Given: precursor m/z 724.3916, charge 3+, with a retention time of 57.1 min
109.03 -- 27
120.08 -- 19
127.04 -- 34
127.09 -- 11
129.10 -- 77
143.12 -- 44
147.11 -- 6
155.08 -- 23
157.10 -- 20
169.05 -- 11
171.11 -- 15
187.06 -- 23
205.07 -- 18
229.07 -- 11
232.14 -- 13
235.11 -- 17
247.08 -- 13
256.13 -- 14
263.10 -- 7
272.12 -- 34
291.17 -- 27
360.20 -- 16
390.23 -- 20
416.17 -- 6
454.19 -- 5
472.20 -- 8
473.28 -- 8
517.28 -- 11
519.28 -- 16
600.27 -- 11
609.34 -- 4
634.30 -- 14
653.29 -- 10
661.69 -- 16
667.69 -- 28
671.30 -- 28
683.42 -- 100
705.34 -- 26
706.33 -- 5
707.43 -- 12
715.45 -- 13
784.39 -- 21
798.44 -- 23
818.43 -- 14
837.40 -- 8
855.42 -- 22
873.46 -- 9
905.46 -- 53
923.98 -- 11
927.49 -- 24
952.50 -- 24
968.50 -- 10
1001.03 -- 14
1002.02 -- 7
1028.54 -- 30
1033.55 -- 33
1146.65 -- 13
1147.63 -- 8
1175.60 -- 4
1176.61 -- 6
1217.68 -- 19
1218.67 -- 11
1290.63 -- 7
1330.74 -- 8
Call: AVPGTSEQAIAIKSIADEVGSK, probability 0.99
Modified residues: none; Elemental formula: C93H159N25O34; Protein match: Probable beta-glucosidase btgE (btgE, Q4WC60); Location: 514-535; Neutral mass: 2170.153 Da; Stretches of unproven order: A1-V2, S6-A9, G20-S21
Ion assignments: 147.11 = y1 +K | 291.17 = y3 +GS | 390.23 = y4 +V | 519.28 = y5 +E | 634.30 = y6 +D | 705.34 = y7 +A | 818.43 = y8 +I | 905.46 = y9 +S | 1033.55 = y10 +K | 517.28 = y10++ | 1146.65 = y11 +I | 1217.68 = y12 +A | 609.34 = y12++ | 1330.74 = y13 +I | 873.46 = y17++ | 923.98 = y18++ +T | 952.50 = y19++ +G | 1001.03 = y20++ +P | 667.69 = y20+++ | 171.11 = b2 +AV | 129.10 = y1-H2O | 143.12 = a2 | 256.13 = PGT internal | 416.17 = SEQA internal | 472.20 = PGTSE internal | 600.27 = PGTSEQ internal

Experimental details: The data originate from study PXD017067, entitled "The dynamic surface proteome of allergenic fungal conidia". Enzyme used for proteolysis: trypsin. MS instrument: Q Exactive.